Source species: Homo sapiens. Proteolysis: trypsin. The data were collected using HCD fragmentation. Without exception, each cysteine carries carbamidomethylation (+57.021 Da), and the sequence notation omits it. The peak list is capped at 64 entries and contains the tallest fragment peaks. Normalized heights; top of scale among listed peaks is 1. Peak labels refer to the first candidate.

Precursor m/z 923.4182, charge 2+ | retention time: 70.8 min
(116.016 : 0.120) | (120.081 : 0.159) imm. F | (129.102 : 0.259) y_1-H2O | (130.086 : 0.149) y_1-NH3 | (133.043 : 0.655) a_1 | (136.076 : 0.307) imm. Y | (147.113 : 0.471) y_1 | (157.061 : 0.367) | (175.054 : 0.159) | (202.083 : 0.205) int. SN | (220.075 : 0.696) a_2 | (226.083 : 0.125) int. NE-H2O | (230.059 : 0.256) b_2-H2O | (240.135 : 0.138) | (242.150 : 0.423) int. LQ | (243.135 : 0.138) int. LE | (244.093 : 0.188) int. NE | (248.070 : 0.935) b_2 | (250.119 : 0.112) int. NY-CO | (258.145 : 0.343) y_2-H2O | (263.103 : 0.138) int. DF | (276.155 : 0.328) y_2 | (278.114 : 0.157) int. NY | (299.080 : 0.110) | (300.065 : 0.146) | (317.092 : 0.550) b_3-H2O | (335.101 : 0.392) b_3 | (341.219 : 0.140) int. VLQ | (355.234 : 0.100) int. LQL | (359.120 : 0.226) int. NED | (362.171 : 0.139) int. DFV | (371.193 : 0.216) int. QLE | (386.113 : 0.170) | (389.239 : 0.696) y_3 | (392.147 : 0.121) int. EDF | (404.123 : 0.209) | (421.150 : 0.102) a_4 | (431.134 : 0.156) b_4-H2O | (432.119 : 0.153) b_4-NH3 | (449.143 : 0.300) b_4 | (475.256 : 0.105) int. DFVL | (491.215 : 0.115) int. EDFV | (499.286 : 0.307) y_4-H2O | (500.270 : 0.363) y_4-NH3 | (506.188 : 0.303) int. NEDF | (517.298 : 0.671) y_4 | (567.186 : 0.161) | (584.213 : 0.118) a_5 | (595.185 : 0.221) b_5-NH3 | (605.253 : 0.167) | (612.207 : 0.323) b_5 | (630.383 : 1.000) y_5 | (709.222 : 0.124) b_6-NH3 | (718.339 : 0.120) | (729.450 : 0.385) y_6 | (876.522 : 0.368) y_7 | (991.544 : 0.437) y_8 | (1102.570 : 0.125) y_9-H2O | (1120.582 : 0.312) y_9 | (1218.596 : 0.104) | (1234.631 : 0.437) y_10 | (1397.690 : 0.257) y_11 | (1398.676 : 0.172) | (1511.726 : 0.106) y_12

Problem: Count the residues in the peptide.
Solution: A total of 15 residues.

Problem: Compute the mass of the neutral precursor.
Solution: Computed: 1844.822 Da. Method: (m/z − 1.00728) × 2.

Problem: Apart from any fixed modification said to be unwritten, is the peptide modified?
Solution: No, there is none to report.

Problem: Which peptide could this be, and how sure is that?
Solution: CSSNYNEDFVLQLEK
Assignment confidence: firm

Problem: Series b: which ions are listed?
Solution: b2, b3, b4 and b5.